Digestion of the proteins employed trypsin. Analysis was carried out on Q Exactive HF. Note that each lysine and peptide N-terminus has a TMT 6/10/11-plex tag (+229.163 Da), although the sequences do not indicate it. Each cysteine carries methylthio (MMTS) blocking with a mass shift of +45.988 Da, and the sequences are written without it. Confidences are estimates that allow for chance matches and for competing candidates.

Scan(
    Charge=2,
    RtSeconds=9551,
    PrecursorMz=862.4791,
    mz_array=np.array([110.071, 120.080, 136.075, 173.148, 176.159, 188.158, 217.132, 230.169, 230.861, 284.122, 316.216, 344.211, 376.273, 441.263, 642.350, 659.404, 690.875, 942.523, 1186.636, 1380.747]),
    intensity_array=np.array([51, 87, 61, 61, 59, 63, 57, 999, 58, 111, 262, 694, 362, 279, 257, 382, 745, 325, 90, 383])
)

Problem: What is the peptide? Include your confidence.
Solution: NPPPFPGEPWK [near certain]

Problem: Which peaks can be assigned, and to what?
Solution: 230.169 = intact tag; 690.875 = y10^2+; 344.211 = b1; 1380.747 = y10; 659.404 = y3; 376.273 = y1; 942.523 = y6; 441.263 = b2; 316.216 = a1; 642.350 = y9^2+; 284.122 = internal-PGE; 1186.636 = y8; 120.080 = imm F

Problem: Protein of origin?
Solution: Heat shock protein beta-8 (Hspb8, Q9EPX0, Rattus norvegicus), residues 87 to 97.

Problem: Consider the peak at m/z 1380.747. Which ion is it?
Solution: m/z 1380.747 is labelled y10, which refers to the last 10 residues (PPPFPGEPWK), charge 1+.

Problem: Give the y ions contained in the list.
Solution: y1, y3, y6, y8, y9 and y10.